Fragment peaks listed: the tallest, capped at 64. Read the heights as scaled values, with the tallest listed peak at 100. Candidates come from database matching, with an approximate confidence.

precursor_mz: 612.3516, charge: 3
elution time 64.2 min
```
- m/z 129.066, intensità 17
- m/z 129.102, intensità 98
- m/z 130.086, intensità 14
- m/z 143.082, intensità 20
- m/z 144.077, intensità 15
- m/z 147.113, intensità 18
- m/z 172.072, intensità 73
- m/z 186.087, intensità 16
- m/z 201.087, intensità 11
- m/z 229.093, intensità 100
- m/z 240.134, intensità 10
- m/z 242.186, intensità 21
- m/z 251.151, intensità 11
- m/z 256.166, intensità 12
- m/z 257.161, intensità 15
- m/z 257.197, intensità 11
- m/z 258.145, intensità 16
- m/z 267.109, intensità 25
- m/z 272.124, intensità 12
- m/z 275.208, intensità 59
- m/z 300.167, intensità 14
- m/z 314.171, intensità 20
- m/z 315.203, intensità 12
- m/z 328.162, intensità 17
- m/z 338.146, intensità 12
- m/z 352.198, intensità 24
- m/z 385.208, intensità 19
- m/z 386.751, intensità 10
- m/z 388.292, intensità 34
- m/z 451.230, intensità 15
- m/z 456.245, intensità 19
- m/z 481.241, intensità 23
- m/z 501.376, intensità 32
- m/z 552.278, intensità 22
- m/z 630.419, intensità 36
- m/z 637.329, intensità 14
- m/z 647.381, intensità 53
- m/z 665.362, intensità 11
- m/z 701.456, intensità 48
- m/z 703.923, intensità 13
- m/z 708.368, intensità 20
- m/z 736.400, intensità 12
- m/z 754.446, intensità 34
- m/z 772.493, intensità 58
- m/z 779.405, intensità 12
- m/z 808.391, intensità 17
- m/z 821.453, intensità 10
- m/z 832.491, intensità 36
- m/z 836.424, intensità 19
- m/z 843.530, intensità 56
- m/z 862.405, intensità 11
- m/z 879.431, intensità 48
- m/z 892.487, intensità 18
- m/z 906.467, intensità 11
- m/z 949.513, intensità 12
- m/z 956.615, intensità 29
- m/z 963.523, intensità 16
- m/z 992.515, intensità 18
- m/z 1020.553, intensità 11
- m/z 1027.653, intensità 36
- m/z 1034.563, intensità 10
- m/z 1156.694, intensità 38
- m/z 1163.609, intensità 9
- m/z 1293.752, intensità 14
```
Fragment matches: {"internal AG": 129.066, "y1-H2O": 129.102, "y1-NH3": 130.086, "internal AA": 143.082, "a2": 144.077, "y1": 147.113, "b2": 172.072, "internal EA": 201.087, "b3": 229.093, "internal GVT-H2O": 240.134, "internal LK": 242.186, "internal LH": 251.151, "internal ALA": 256.166, "y2-H2O": 257.197, "internal GVT": 258.145, "internal HE": 267.109, "internal AAE": 272.124, "y2": 275.208, "a4": 300.167, "internal EAL": 314.171, "b4": 328.162, "internal HEA": 338.146, "internal TLH": 352.198, "internal EALA": 385.208, "y7++": 386.751, "y3": 388.292, "internal LHEA": 451.230, "internal TLHE": 481.241, "y4": 501.376, "y5": 630.419, "y12++": 647.381, "y6": 701.456, "y13++": 703.923, "y14++": 754.446, "y7": 772.493, "b8": 808.391, "y16++": 832.491, "y8": 843.530, "b9": 879.431, "y9": 956.615, "b10": 992.515, "y10": 1027.653, "y11": 1156.694, "y12": 1293.752}
Sequence: (+43.01)-GAGVTLHEALAAAELLKK
Confidence: confident
Modifications: carbamylation on the N-terminus | Calculated mass: 1834.0312 Da | Precursor mass error: +0.9 ppm | Share of listed intensity explained: 82% | Bonds covered: 16 of 17 | Protein match: Transketolase (TKT, P29401) | Protein positions: 507-524 | Taxon: Homo sapiens | Residues whose order the peaks leave open: G1-A2

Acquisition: Sample: Homo sapiens. Recorded for this sample: clinical group: histologically normal; time: adult; material: monocytes; extract: basic reversed-phase peptide fractionation; method: basic reversed-phase fractionation, LTQ Orbitrap Elite; fraction: 02. Ion dissociation was performed by HCD.